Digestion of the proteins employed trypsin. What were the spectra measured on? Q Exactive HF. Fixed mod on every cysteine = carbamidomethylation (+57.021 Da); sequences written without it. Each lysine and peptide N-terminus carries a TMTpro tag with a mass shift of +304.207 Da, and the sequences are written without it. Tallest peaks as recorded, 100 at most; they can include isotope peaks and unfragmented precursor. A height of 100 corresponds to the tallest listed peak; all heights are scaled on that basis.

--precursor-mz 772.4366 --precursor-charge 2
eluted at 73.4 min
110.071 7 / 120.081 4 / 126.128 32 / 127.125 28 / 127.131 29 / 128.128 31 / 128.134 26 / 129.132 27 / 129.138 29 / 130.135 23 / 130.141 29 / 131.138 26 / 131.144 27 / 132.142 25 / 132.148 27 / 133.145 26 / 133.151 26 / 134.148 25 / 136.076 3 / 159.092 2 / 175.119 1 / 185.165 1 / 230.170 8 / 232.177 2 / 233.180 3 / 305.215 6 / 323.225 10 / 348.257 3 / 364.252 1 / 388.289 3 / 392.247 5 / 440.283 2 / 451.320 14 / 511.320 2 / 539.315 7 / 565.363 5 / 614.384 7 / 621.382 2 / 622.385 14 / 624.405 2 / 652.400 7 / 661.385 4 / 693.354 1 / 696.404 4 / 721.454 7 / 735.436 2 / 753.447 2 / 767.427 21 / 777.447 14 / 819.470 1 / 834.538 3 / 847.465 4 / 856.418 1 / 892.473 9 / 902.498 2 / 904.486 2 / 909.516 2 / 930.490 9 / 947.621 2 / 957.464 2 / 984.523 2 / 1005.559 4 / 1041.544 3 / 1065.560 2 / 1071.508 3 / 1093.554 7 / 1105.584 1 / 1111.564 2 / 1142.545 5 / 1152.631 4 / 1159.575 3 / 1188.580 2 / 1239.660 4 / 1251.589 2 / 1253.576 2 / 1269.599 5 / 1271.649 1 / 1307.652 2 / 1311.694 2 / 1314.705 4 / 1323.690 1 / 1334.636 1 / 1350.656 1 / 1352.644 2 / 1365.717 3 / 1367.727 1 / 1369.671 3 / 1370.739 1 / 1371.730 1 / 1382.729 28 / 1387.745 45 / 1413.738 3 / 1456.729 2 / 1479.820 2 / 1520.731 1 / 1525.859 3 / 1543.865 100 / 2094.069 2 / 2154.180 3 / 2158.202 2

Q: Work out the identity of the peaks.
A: 451.320 = y1 +K, 614.384 = y2 +Y, 777.447 = y3 +Y, 892.473 = y4 +D, 1005.559 = y5 +I, 1152.631 = y6 +F, 392.247 = b1 +S, 539.315 = b2 +F, 652.400 = b3 +I, 767.427 = b4 +D, 930.490 = b5 +Y, 1093.554 = b6 +Y, 364.252 = a1, 511.320 = a2, 624.405 = a3, 902.498 = a5, 1065.560 = a6, 1543.865 = parent, 120.081 = Imm-F, 136.076 = Imm-Y, 305.215 = tag ion, 126.128 = reporter, 127.125 = reporter, 127.131 = reporter, 128.128 = reporter, 128.134 = reporter, 129.132 = reporter, 129.138 = reporter, 130.135 = reporter, 130.141 = reporter, 131.138 = reporter, 131.144 = reporter, 132.142 = reporter, 132.148 = reporter, 133.145 = reporter, 133.151 = reporter, 134.148 = reporter

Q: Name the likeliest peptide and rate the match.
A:
#1 SFIDYYK | firm, 99%

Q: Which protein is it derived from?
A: Heat shock 70 kDa protein 12A (Hspa12a, A0A8I6A691), residues 424 to 430.

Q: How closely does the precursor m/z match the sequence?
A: Calculated m/z: 772.4362; error: +0.5 ppm.